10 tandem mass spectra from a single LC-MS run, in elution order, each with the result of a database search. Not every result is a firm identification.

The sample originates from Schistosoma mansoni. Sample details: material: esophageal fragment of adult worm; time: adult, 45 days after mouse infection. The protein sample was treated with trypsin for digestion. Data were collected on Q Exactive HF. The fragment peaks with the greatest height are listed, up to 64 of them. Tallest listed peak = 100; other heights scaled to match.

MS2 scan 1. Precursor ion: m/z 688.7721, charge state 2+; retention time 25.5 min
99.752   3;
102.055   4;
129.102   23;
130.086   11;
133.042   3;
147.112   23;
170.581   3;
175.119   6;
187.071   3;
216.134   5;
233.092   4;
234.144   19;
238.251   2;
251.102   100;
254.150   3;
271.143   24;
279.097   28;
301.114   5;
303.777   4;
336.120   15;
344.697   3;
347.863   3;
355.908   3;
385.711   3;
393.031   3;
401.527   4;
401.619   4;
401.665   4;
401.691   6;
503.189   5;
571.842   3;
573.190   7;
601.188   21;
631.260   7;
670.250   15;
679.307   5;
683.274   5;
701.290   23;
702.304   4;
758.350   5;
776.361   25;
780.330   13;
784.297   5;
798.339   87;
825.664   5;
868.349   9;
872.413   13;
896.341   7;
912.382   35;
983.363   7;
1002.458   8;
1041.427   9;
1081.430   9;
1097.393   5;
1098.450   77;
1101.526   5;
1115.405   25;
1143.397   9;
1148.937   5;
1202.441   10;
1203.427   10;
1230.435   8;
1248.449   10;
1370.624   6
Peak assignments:
mz,ion
147.112,y1
234.144,y2
679.307,y6
776.361,y7
1041.427,y9
1098.450,y10
631.260,y11²⁺
279.097,b2
336.120,b3
601.188,b5
896.341,b8
983.363,b9
1143.397,b10
1230.435,b11
129.102,y1-H2O
130.086,y1-NH3
216.134,y2-H2O
758.350,y7-H2O
1081.430,y10-NH3
251.102,a2
573.190,a5
868.349,a8
1115.405,a10
1202.441,a11
133.042,imm. C(cam)
First choice: DYGENPPTSC(cam)SK with a sodium ion in place of a proton (+21.982 Da) (unlocalised)
Match confidence: fairly high
Alternatives: none close

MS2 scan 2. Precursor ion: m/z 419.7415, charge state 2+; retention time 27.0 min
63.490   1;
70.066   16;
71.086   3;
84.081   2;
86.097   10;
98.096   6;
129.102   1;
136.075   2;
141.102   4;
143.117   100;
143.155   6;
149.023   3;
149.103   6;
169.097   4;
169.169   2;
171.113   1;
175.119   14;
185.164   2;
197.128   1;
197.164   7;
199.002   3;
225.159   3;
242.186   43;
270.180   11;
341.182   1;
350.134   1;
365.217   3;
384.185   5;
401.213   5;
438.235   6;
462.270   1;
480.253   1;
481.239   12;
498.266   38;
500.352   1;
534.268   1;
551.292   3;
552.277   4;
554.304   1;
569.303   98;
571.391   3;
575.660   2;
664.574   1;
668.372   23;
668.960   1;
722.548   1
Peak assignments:
mz,ion
175.119,y1
401.213,y3
498.266,y4
569.303,y5
668.372,y6
171.113,b1
270.180,b2
384.185,y3-NH3
480.253,y4-H2O
481.239,y4-NH3
551.292,y5-H2O
552.277,y5-NH3
143.117,a1
242.186,a2
141.102,int. AP-CO
169.097,int. AP
365.217,int. VAPP
70.066,imm. P
86.097,imm. L/I
First choice: (cam)-IVAPPER
Match confidence: fairly high
Alternatives: none close
Theoretical neutral mass: 837.4709 Da; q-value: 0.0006; Residues whose order the peaks leave open: P5-E6

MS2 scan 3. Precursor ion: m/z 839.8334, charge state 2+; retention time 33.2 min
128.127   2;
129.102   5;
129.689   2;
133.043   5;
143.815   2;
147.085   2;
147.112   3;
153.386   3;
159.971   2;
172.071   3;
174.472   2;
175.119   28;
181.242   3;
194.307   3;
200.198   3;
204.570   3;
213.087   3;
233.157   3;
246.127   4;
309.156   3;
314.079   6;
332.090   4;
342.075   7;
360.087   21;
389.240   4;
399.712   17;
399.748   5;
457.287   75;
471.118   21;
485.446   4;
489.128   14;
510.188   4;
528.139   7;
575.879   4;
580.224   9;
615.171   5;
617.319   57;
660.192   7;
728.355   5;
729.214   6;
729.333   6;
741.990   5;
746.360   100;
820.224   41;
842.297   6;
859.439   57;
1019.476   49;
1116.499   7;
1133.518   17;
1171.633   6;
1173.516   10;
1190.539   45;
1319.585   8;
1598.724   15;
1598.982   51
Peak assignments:
mz,ion
175.119,y1
457.287,y4
617.319,y5
746.360,y6
859.439,y7
1019.476,y8
1133.518,y9
1190.539,y10
1319.585,y11
360.087,b3
489.128,b4
660.192,b6
820.224,b7
728.355,y6-H2O
729.333,y6-NH3
1116.499,y9-NH3
1173.516,y10-NH3
342.075,b3-H2O
471.118,b4-H2O
528.139,b5-H2O
332.090,a3
172.071,int. GN
133.043,imm. C(cam)
First choice: C(pyrocam)DTEGNC(cam)IEC(cam)PGKR
Match confidence: medium
Alternatives: none close

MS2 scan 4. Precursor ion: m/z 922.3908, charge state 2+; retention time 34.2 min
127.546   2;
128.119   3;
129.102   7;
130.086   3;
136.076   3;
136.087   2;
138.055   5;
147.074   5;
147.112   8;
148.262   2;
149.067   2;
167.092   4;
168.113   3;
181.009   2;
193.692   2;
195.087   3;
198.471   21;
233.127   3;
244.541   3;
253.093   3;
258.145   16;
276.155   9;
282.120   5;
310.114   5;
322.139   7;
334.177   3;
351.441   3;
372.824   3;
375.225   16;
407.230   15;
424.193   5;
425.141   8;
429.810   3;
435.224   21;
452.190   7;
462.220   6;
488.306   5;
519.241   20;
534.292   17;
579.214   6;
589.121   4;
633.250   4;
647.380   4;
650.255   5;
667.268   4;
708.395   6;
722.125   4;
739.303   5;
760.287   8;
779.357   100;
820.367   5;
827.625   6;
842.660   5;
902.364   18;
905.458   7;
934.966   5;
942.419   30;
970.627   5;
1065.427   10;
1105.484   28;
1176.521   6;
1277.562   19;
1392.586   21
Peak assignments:
mz,ion
147.112,y1
276.155,y2
462.220,y4
519.241,y5
779.357,y7
942.419,y8
1105.484,y9
1176.521,y10
1277.562,y11
1392.586,y12
452.190,b5
739.303,b8
902.364,b9
1065.427,b10
129.102,y1-H2O
130.086,y1-NH3
258.145,y2-H2O
650.255,b7-H2O
424.193,a5
167.092,int. GH-CO
195.087,int. GH
253.093,int. HD
310.114,int. N(deam)GH
425.141,int. N(deam)GHD
633.250,int. PYGGEE
136.076,imm. Y
First choice: AAN(deam)GHDTAYYPYGGEEK
Match confidence: fairly high
Alternatives: none close
Theoretical neutral mass: 1842.7697 Da; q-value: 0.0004; Residues whose order the peaks leave open: A1-H5, P11-Y12, G14-E15

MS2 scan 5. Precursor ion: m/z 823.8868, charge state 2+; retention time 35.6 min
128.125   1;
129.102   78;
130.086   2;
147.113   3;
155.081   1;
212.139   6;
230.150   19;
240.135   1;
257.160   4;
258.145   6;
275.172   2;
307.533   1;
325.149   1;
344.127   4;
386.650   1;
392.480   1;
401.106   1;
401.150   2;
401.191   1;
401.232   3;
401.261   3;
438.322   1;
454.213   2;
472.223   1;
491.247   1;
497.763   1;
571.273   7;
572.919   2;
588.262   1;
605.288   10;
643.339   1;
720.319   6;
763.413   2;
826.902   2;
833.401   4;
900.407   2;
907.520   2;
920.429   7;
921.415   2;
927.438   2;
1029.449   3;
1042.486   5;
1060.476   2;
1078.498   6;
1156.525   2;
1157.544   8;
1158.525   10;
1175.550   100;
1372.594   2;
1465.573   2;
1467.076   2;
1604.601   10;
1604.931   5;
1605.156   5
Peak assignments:
mz,ion
147.113,y1
275.172,y2
491.247,y4
605.288,y5
720.319,y6
833.401,y7
920.429,y8
1078.498,y10
1175.550,y11
344.127,b3
472.223,b4
1042.486,b10
1156.525,b11
1372.594,b13
129.102,y1-H2O
130.086,y1-NH3
257.160,y2-H2O
258.145,y2-NH3
588.262,y5-NH3
1060.476,y10-H2O
1157.544,y11-H2O
1158.525,y11-NH3
454.213,b4-H2O
155.081,int. PG
212.139,int. TK-H2O
230.150,int. TK
571.273,int. PGTSLD
First choice: C(pyrocam)VTKPGTSLDNSEQK
Match confidence: medium
Alternatives: none close

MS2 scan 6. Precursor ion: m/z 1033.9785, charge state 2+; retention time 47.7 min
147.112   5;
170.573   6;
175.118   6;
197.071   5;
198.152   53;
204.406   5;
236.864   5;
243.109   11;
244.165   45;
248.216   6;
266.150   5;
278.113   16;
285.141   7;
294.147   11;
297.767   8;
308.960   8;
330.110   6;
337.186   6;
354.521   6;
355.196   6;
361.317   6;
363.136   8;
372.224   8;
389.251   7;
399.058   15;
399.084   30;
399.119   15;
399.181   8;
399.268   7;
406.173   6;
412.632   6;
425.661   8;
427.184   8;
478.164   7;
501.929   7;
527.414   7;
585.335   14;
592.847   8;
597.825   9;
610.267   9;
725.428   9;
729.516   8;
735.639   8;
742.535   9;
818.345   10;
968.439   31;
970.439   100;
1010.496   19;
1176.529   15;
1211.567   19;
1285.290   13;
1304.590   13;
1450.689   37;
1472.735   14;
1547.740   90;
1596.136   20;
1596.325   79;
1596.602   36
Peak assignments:
mz,ion
147.112,y1
244.165,y2
372.224,y3
585.335,y5
1010.496,y8
1211.567,y10
1450.689,y13
1547.740,y14
278.113,b2
406.173,b3
355.196,y3-NH3
266.150,int. PPA
337.186,int. PPAA
First choice: YNQNPPAASNYFN(deam)NVQPK
Match confidence: fairly high
Alternatives: none close
Theoretical neutral mass: 2065.9494 Da; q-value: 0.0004; Residues whose order the peaks leave open: Y1-N2, P6-A8, S9-N10, Y11-N13, N14-V15

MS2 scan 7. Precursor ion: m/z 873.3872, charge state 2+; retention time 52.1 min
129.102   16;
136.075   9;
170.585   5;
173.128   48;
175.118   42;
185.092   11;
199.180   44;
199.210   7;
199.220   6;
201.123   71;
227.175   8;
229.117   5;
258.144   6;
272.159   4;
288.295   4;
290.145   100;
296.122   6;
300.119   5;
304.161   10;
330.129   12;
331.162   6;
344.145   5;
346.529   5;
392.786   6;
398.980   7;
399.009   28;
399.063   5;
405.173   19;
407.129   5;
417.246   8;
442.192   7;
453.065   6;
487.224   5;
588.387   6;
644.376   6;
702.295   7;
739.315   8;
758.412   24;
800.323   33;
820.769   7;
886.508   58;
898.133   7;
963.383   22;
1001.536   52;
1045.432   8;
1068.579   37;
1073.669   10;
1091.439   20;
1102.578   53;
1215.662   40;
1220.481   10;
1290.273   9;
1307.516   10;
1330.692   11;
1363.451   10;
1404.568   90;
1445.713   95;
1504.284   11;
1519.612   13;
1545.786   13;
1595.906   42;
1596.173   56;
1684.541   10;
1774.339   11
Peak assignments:
mz,ion
175.118,y1
290.145,y2
405.173,y3
800.323,y6
963.383,y7
1091.439,y8
1220.481,y9
1307.516,y10
1404.568,y11
1519.612,y12
227.175,b2
199.180,a2
300.119,int. DPS
442.192,int. PSEQ
136.075,imm. Y
First choice: IIDPSEQYMTYN(deam)DR
Match confidence: high
Alternatives: none close
Theoretical neutral mass: 1744.7614 Da; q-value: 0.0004; Residues whose order the peaks leave open: M9-Y11

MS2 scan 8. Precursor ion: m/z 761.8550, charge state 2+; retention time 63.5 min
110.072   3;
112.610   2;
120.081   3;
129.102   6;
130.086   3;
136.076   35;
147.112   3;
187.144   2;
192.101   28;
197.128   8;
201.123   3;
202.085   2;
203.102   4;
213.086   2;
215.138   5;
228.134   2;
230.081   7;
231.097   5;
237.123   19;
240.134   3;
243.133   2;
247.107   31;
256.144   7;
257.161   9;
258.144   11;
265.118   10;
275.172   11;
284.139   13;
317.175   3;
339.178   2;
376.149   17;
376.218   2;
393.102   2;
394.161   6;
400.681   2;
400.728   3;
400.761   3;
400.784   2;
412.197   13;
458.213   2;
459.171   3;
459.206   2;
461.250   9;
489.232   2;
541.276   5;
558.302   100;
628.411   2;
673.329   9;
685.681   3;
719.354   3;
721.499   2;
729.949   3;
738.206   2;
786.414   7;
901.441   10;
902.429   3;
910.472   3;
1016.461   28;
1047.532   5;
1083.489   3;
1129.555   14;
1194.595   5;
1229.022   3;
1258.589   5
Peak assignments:
mz,ion
147.112,y1
275.172,y2
461.250,y3
558.302,y4
673.329,y5
786.414,y6
901.441,y7
1016.461,y8
1129.555,y9
1258.589,y10
265.118,b2
394.161,b3
129.102,y1-H2O
130.086,y1-NH3
257.161,y2-H2O
258.144,y2-NH3
541.276,y4-NH3
247.107,b2-H2O
376.149,b3-H2O
489.232,b4-H2O
237.123,a2
203.102,int. TE-CO
213.086,int. DP
215.138,int. EL-CO
231.097,int. TE
243.133,int. EL
256.144,int. PW-CO
284.139,int. PW
412.197,int. PWQ
459.171,int. DDLD
459.206,int. TELD
136.076,imm. Y
First choice: YTELDDLDPWQK
Match confidence: high
Alternatives: none close
Theoretical neutral mass: 1521.6987 Da; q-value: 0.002; Residues whose order the peaks leave open: Y1-T2

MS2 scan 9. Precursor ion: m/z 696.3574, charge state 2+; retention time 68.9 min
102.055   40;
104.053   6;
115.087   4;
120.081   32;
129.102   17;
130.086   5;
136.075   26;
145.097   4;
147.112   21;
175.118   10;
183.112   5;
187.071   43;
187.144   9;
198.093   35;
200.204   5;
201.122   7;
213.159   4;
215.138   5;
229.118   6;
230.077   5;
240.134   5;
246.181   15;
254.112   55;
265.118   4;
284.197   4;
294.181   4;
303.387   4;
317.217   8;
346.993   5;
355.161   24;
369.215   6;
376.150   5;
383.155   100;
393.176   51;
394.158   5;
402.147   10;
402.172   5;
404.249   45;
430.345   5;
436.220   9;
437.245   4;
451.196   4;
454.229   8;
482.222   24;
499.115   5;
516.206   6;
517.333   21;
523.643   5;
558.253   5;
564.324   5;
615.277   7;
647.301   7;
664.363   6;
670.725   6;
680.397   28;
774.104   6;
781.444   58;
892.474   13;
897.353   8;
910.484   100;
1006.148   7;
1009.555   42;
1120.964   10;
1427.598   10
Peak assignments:
mz,ion
147.112,y1
246.181,y2
317.217,y3
404.249,y4
517.333,y5
680.397,y6
781.444,y7
910.484,y8
1009.555,y9
254.112,b3
383.155,b4
482.222,b5
129.102,y1-H2O
130.086,y1-NH3
892.474,y8-H2O
355.161,a4
454.229,a5
183.112,int. IS-H2O
187.071,int. GE
201.122,int. IS
229.118,int. EV
265.118,int. TY
376.150,int. ETY-H2O
394.158,int. ETY
102.055,imm. E
136.075,imm. Y
First choice: VN(-nh3)GEVETYISAVK
Match confidence: medium
Alternatives: none close

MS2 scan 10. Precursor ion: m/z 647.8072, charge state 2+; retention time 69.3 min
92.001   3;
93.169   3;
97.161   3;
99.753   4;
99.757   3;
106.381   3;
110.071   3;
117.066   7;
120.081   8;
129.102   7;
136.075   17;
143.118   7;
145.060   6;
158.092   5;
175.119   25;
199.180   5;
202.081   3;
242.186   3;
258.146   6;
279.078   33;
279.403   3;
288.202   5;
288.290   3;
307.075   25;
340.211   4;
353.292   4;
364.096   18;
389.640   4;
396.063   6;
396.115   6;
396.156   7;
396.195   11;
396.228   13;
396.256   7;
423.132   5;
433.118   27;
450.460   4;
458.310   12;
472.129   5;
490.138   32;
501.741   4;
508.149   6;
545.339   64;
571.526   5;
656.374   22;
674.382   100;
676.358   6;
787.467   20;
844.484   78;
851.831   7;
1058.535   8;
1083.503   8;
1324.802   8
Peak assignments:
mz,ion
175.119,y1
288.202,y2
458.310,y4
545.339,y5
674.382,y6
787.467,y7
844.484,y8
307.075,b2
364.096,b3
508.149,b5
158.092,y1-NH3
656.374,y6-H2O
433.118,b4-H2O
490.138,b5-H2O
279.078,a2
117.066,int. GS-CO
145.060,int. GS
202.081,int. GSG
258.146,int. SGL
136.075,imm. Y
First choice: C(pyrocam)YGSGLESGLLR
Match confidence: medium
Alternatives: none close